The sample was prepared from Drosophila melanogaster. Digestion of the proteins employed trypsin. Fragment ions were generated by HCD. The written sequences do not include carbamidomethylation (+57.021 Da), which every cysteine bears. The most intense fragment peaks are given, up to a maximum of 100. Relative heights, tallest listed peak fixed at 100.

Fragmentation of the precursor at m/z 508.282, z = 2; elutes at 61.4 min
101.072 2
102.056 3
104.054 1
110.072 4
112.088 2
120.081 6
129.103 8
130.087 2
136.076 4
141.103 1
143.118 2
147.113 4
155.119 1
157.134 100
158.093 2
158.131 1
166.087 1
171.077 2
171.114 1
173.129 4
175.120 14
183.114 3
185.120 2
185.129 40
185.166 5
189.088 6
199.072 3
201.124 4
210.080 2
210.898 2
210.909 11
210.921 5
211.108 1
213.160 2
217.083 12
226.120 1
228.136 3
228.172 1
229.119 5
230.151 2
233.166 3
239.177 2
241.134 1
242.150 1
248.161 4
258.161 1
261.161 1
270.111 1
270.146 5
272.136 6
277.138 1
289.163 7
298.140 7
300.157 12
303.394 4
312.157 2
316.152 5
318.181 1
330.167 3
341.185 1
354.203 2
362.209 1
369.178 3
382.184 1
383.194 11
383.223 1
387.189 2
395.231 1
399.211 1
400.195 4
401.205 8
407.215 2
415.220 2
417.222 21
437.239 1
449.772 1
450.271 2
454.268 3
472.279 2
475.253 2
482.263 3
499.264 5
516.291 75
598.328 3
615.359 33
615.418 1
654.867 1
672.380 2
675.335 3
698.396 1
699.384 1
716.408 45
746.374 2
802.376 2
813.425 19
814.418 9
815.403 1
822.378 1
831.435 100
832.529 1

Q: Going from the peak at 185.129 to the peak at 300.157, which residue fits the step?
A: Observed difference: 115.028. Matching residue: aspartate (D). Residue mass: 115.027.

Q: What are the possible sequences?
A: ALDTVVQNR
Certainty: near certain

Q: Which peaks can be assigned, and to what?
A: 101.072 = immonium Q, 112.088 = immonium R-NH3, 157.134 = a2, 158.093 = y1-NH3, 173.129 = int TV-CO, 175.120 = y1, 183.114 = int TV-H2O, 185.129 = b2, 189.088 = int DT-CO, 199.072 = int DT-H2O, 201.124 = int TV, 217.083 = int DT, 228.136 = int VQ, 229.119 = int LD, 272.136 = y2-NH3, 289.163 = y2, 298.140 = int DTV-H2O, 300.157 = b3, 312.157 = int LDT-H2O, 316.152 = int DTV, 330.167 = int LDT, 383.194 = b4-H2O, 399.211 = y3-H2O, 400.195 = y3-NH3, 401.205 = b4, 407.215 = y7-H2O(2+), 415.220 = int DTVV, 417.222 = y3, 482.263 = b5-H2O, 499.264 = y4-NH3, 516.291 = y4, 598.328 = y5-NH3, 615.359 = y5, 698.396 = y6-H2O, 699.384 = y6-NH3, 716.408 = y6, 813.425 = y7-H2O, 831.435 = y7

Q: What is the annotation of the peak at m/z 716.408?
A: Peak m/z 716.408 -> y6: the last 6 residues (TVVQNR), charge 1+.

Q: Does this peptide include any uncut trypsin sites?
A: No.

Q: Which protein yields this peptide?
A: Mitochondrial potassium channel ATP-binding subunit (Dmel\CG1824, Q9VYL5), residues 643 to 651; the same sequence is also encoded elsewhere (other genes: 1).

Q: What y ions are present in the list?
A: y1, y2, y3, y4, y5, y6 and y7.